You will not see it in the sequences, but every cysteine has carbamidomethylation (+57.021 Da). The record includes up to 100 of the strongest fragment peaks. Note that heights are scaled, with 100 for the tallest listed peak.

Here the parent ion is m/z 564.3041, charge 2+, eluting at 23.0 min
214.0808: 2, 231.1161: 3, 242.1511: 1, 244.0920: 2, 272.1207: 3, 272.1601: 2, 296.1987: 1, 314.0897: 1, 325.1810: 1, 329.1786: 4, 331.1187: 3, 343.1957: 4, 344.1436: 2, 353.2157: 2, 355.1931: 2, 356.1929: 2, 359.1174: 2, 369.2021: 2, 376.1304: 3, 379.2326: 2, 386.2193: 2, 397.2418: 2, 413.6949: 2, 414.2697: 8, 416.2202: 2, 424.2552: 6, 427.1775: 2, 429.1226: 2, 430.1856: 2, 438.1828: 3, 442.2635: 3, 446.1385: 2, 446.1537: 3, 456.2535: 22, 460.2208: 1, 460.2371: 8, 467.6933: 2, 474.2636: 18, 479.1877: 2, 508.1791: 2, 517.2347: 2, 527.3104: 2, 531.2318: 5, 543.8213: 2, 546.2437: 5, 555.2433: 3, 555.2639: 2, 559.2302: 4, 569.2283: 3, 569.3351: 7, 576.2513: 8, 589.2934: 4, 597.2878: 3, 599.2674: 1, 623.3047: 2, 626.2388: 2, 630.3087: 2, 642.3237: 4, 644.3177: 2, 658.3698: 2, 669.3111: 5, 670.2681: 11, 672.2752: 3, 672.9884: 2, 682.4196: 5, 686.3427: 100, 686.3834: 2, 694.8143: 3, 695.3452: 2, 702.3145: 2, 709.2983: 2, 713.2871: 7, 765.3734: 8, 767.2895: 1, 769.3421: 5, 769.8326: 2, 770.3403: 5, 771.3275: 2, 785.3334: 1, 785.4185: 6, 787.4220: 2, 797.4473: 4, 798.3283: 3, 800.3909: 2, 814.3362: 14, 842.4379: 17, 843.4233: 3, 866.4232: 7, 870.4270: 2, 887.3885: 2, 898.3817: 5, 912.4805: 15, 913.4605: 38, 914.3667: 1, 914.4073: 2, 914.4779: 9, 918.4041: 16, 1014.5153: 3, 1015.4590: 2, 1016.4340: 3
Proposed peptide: LTAGVPDTPTR
Reliability: almost certain, 99%
Modifications: none
Calculated monoisotopic mass: 1126.5982 Da
Share of listed intensity explained: 46%
Bonds covered: 7 of 10
Source protein: Integrin beta-4 (ITGB4, P16144)
Position in protein: 1523-1533
Species: Homo sapiens
Neutral mass: 1126.594 Da
Order taken from the database: T8-R11
Annotation: 325.18 (b4-H2O), 329.18 (int(TAGV)), 343.20 (b4), 356.19 (y3-NH3), 414.27 (a5), 424.26 (b5-H2O), 442.26 (b5), 456.25 (y4-H2O), 474.26 (y4), 589.29 (y5), 669.31 (y6-NH3), 686.34 (y6), 785.42 (y7), 842.44 (y8), 913.46 (y9), 1014.52 (y10)
Probably co-isolated: SQDDIIPPSR, 2+, precursor 564.28. Ions: 559.23 (b5), 569.34 (y5), 682.42 (y6), 797.45 (y7), 866.42 (b8)

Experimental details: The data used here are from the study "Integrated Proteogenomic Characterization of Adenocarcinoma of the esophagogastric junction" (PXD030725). The sample was obtained from Homo sapiens. Sample conditions: material: esophagogastric junction tissue. For digestion, trypsin was used. Recorded on autoflex.